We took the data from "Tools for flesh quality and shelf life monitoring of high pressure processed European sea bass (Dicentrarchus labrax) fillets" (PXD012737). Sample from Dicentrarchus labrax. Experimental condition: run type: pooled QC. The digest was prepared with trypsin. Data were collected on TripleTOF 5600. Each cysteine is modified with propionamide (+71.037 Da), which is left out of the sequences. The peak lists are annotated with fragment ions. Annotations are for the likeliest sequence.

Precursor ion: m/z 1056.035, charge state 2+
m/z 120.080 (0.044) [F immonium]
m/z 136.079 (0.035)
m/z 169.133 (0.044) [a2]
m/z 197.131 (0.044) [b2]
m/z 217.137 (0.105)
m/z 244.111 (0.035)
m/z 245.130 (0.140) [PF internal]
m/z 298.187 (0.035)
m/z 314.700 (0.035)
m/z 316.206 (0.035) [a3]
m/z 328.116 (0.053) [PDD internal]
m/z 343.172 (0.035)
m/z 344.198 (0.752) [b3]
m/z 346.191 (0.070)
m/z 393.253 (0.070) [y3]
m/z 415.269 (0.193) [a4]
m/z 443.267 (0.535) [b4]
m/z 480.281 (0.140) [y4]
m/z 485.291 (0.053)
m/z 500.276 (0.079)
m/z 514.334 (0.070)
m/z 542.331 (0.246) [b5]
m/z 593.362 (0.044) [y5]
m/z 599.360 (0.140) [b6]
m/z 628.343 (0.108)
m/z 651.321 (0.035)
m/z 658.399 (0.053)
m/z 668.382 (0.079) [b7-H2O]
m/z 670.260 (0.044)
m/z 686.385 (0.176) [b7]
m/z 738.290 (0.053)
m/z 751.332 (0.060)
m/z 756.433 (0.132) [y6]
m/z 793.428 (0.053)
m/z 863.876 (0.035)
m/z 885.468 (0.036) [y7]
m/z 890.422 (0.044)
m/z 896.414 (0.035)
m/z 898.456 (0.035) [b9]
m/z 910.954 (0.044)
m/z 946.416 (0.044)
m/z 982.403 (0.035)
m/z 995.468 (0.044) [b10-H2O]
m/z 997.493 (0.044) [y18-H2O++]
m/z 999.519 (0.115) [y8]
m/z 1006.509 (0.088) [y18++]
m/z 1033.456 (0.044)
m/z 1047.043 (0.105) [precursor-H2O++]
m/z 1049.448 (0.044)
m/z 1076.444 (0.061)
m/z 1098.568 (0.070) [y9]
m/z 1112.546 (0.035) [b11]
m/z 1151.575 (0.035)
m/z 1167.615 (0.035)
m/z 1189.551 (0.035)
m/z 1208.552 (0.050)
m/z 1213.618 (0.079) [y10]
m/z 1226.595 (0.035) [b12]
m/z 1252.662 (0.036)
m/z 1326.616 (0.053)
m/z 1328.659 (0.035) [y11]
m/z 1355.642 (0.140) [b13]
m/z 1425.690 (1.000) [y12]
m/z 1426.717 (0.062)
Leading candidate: VPFVVGSPDDVNEYLSFVK (confidence 99%)
Molecular formula: C99H147N21O30 | Theoretical neutral mass: 2110.0623 Da | Explained intensity: 74% | Backbone bonds with an ion: 16 of 18 | Taxon: Dicentrarchus labrax | Observed mass: 2110.055 Da